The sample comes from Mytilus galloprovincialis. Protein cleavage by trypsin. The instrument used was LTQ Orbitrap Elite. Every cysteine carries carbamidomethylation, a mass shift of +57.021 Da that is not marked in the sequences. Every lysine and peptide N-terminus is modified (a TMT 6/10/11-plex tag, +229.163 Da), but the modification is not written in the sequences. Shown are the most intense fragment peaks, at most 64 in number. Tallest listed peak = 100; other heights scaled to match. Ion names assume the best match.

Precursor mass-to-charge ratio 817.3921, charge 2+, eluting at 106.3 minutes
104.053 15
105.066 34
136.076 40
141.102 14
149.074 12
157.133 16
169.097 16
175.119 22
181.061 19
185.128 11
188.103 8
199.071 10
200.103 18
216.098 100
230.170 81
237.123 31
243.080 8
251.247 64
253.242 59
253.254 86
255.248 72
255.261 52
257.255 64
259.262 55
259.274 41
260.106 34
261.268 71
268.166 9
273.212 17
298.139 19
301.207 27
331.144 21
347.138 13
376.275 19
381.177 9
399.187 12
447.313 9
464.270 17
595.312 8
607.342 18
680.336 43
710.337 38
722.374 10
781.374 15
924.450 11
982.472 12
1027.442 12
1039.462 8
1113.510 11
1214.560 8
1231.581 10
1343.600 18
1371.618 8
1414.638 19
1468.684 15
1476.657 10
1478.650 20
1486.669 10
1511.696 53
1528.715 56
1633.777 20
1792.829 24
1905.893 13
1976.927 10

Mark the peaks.
m/z 104.053: imm. M
m/z 136.076: imm. Y
m/z 230.170: whole tag
m/z 273.212: a1
m/z 301.207: b1
m/z 376.275: y1
m/z 447.313: y2
m/z 464.270: b2
m/z 595.312: b3
m/z 607.342: y3
m/z 710.337: b4
m/z 722.374: y4
m/z 781.374: b5
m/z 924.450: y6
m/z 1027.442: b7
m/z 1633.777: precursor

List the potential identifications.
AYMDAMDCAK 99%

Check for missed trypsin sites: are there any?
None.

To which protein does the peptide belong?
14-3-3 protein epsilon (MGAL_10B073787, A0A8B6CCD5), residues 156 to 165.